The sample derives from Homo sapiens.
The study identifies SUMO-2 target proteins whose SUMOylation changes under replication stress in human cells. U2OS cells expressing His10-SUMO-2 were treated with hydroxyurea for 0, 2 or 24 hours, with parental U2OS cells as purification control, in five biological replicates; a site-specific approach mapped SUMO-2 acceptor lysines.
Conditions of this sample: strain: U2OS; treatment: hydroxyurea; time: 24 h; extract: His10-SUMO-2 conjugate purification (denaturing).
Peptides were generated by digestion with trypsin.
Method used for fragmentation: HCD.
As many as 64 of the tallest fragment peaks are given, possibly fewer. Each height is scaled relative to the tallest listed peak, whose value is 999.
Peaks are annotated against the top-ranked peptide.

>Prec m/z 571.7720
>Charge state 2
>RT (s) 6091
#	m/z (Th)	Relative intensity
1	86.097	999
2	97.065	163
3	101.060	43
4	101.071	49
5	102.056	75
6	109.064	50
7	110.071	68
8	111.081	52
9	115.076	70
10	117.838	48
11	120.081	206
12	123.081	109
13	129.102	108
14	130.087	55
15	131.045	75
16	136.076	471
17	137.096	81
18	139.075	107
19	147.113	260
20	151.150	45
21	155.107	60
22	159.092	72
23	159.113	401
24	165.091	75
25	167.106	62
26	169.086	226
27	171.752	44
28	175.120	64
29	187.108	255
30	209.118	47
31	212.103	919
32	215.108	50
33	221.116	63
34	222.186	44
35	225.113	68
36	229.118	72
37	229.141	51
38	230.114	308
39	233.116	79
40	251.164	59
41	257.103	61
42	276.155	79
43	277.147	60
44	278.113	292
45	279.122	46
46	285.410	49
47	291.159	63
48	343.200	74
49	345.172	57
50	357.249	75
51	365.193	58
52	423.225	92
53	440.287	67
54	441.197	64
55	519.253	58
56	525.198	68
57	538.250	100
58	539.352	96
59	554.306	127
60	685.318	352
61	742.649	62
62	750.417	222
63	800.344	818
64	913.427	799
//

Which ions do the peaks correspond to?
147.113 y1 +K, 276.155 y2 +E, 423.225 y3 +F, 538.250 y4 +D, 685.318 y5 +F, 800.344 y6 +D, 913.427 y7 +L, 131.045 b1 +[Carbamyl]-S, 230.114 b2 +V, 343.200 b3 +L, 129.102 y1-H2O, 130.087 y1-NH3, 212.103 b2-H2O, 229.118 internal-LD, 525.198 internal-DFDF, 86.097 immonium L/I, 102.056 immonium E, 120.081 immonium F

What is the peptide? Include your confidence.
[Carbamyl]-SVLDFDFEK 99%

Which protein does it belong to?
Ubiquitin carboxyl-terminal hydrolase 39 (USP39, Q53GS9), residues 114 to 122.

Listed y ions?
y1, y2, y3, y4, y5, y6 and y7.

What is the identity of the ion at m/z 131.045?
The ion b1 gives the peak at m/z 131.045; it corresponds to the first residue (S), charge 1+.

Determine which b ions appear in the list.
b1, b2 and b3.